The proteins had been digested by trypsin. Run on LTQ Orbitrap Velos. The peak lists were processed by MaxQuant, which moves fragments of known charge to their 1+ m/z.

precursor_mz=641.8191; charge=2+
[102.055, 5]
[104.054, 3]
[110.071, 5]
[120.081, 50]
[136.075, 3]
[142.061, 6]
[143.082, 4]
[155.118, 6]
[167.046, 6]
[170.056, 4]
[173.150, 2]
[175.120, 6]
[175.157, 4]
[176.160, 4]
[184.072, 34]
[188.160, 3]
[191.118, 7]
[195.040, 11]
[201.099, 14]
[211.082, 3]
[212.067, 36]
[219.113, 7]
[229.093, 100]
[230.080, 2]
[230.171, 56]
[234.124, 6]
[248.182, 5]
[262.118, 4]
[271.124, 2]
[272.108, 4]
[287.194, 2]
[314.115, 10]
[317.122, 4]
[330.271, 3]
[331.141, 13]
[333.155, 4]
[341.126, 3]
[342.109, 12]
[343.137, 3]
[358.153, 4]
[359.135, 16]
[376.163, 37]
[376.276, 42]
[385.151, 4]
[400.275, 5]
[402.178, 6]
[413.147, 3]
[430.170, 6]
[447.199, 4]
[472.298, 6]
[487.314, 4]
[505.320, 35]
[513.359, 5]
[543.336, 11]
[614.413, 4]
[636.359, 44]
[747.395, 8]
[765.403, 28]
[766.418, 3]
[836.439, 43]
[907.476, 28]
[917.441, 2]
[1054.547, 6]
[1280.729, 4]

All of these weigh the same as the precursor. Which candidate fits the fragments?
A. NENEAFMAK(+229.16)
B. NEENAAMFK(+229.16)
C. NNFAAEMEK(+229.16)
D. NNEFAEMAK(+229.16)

Answer: C
The b and y ion matches total 1 for A, 1 for B, 10 for C and 3 for D.

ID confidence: secure
Annotated peaks:
ion	m/z
y1	376.276
y2	505.320
y3	636.359
y4	765.403
y5	836.439
y6	907.476
y7	1054.547
b2	229.093
b3	376.163
b4	447.199
y4-H2O	747.395
b2-H2O	211.082
b2-NH3	212.067
b3-H2O	358.153
b3-NH3	359.135
b4-NH3	430.170
a2	201.099
AA internal	143.082
FA-CO internal	191.118
FA internal	219.113
NF-CO internal	234.124
NF internal	262.118
NFA internal	333.155
immonium E	102.055
immonium M	104.054
immonium F	120.081
tag ion	230.171